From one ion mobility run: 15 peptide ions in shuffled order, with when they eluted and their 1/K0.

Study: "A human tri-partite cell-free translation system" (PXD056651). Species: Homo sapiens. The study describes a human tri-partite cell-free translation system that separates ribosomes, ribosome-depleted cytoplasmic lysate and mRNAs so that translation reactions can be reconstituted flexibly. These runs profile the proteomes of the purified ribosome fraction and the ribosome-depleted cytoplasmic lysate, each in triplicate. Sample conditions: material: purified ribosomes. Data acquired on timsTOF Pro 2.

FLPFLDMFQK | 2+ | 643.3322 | 104.9 min | 0.920
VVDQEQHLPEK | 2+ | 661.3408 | 18.9 min | 0.961
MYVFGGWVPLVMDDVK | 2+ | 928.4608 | 105.0 min | 1.134
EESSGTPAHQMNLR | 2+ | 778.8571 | 21.6 min | 0.992
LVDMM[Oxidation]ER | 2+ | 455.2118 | 25.1 min | 0.800
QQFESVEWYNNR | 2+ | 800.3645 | 58.8 min | 1.013
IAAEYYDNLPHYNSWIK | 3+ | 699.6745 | 76.5 min | 0.947
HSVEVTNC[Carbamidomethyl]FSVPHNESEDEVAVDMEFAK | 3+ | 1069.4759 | 73.9 min | 1.056
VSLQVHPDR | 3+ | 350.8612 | 26.2 min | 0.705
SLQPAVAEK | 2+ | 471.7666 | 24.2 min | 0.796
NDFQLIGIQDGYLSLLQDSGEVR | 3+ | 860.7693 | 104.6 min | 1.048
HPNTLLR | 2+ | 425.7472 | 16.1 min | 0.789
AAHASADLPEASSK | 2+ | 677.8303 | 17.9 min | 0.955
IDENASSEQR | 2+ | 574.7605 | 10.1 min | 0.851
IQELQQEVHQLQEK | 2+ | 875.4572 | 47.9 min | 1.120